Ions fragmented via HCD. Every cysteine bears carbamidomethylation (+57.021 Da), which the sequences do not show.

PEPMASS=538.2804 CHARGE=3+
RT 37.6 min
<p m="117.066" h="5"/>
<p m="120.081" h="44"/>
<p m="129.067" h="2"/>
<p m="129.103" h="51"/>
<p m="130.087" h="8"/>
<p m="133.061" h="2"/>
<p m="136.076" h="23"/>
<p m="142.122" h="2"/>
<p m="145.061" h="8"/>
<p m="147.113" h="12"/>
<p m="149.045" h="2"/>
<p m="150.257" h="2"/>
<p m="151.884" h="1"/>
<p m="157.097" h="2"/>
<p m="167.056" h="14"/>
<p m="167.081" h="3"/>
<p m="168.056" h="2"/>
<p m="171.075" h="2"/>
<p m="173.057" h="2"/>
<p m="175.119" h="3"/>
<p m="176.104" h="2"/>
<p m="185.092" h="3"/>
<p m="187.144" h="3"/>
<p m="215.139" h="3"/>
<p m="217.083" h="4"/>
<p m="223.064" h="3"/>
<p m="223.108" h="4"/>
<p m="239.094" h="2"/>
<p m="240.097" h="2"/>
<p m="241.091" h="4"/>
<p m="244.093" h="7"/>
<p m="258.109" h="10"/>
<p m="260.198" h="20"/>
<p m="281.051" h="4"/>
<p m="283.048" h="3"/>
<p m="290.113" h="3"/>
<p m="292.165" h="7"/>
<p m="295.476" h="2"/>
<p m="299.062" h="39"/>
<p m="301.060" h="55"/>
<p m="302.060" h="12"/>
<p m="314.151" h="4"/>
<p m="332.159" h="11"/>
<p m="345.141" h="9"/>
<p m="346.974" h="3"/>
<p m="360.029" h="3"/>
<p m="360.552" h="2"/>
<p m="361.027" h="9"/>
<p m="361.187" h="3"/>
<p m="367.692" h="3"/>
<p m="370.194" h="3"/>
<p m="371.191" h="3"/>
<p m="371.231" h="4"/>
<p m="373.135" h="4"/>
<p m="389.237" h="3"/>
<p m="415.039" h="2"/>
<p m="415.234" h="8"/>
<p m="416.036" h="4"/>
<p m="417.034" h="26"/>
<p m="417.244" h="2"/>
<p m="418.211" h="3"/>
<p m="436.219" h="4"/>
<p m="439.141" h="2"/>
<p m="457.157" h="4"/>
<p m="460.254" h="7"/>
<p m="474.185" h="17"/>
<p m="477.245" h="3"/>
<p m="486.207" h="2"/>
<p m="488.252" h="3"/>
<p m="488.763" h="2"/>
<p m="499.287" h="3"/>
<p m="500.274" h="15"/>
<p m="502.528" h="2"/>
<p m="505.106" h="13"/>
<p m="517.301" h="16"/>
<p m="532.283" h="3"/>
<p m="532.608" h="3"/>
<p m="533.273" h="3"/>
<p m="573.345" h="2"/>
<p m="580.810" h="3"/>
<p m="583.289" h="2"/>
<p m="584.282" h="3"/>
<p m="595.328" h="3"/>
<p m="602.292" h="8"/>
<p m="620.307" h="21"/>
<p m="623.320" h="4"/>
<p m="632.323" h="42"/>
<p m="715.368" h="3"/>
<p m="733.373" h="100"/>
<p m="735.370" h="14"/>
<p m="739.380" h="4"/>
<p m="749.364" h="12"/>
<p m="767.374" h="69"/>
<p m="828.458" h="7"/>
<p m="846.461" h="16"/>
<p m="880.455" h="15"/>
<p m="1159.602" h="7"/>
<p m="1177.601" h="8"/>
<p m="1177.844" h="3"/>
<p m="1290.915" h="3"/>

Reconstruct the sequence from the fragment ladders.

Precursor record: m/z 538.2804 | charge 3+ | neutral mass 1611.819 Da.

Series: y; read from: C-terminus; start: water plus a proton (19.018):
y1 147.113: +128.095 = K
y2 260.198: +113.085 = L/I
y3 389.237: +129.039 = E
y4 517.301: +128.064 = Q
y5 632.323: +115.022 = D
y6 733.373: +101.050 = T
y7 846.461: +113.088 = L/I
y? 1177.601: +331.140 = a stretch of undetermined residues
Step from the final y ion to the whole peptide (MH+): 435.23 = a stretch of undetermined residues

b series (read from the N-terminus; start 1.007, a proton):
b2 145.061: +144.054 = maybe G + S; order not shown
b4 436.219: +291.158 = maybe K + Y; order not shown
b5 533.273: +97.054 = P
b6 620.307: +87.034 = S
b7 767.374: +147.067 = F
b8 880.455: +113.081 = L/I

Together the steps give [144.054][291.158]PSFLTDQELK, with each open stretch written as its mass. L stands for leucine or isoleucine, which have the same mass.

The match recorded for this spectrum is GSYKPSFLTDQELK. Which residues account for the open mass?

GS accounts for the 144.054 gap (calc. 144.053).
YK accounts for the 291.158 gap (calc. 291.158).
Total: 1611.814 Da calculated, 1611.819 Da from the precursor.

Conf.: 99%
Ion assignments: 117.066 is a2; 120.081 is F immonium; 129.103 is y1-H2O; 130.087 is y1-NH3; 136.076 is Y immonium; 145.061 is b2; 147.113 is y1; 157.097 is PS-CO internal; 167.081 is PS-H2O internal; 185.092 is PS internal; 187.144 is LT-CO internal; 215.139 is LT internal; 217.083 is TD internal; 240.097 is QE-H2O internal; 244.093 is DQ internal; 258.109 is QE internal; 260.198 is y2; 290.113 is b3-H2O; 292.165 is YK internal; 314.151 is PSF-H2O internal; 332.159 is PSF internal; 345.141 is TDQ internal; 371.191 is QEL internal; 371.231 is y3-H2O; 373.135 is DQE internal; 389.237 is y3; 418.211 is b4-H2O; 436.219 is b4; 460.254 is KPSF internal; 474.185 is TDQE internal; 499.287 is y4-H2O; 500.274 is y4-NH3; 517.301 is y4; 532.283 is p-H2O+++; 532.608 is p-NH3+++; 533.273 is b5; 602.292 is b6-H2O; 620.307 is b6; 632.323 is y5; 715.368 is y6-H2O; 733.373 is y6; 739.380 is a7; 749.364 is b7-H2O; 767.374 is b7; 828.458 is y7-H2O; 846.461 is y7; 880.455 is b8; 1159.602 is y10-H2O; 1177.601 is y10